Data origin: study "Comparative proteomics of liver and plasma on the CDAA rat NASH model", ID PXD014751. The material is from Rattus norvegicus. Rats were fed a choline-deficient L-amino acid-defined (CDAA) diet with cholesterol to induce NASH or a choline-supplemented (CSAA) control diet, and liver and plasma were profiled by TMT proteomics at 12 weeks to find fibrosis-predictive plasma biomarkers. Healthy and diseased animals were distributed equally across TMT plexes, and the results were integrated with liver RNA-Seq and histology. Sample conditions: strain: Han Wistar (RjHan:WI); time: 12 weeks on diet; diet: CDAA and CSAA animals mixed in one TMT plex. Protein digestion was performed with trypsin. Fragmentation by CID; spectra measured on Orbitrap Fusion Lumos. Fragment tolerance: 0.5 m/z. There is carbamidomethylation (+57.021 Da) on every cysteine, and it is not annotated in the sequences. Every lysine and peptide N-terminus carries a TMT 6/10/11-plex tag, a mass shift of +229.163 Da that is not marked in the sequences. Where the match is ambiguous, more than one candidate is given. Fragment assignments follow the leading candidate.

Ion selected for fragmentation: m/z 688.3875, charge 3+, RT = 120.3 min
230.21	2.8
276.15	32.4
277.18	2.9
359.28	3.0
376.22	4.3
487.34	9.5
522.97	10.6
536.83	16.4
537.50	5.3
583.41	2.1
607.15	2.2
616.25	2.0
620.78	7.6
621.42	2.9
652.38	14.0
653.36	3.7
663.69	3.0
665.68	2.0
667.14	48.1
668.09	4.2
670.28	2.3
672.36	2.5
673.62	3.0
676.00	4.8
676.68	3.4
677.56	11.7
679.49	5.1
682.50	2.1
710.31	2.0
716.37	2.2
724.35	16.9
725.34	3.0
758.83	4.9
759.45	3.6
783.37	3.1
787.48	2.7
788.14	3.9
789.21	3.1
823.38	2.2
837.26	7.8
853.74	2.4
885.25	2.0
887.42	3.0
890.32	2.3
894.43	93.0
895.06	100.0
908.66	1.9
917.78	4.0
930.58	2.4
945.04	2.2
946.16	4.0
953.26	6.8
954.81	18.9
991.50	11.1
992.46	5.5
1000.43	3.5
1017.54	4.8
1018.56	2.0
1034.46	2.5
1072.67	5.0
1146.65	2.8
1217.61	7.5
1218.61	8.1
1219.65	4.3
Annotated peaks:
276.15 → y2
487.34 → b2 or b4^2
536.83 → b5^2 or y10-18^2
616.25 → b3
677.56 → b8^2
710.31 → y6
724.35 → y11^2
787.48 → b10^2
823.38 → y7
894.43 → y8
945.04 → b13^2
991.50 → y9
992.46 → y9 13C
1072.67 → b5
Plausible peptides:
1) QEEKVPAIYGVDTR (0.99)
Formula: C86[13C]8H153N21[15N]2O28
Monoisotopic mass: 2062.1464 Da
Share of listed intensity explained: 37%
Species: Rattus norvegicus
Specificity: one end was not made by the enzyme
Residues whose order the peaks leave open: Q1-E3, K4-V5, Y9-G10, V11-D12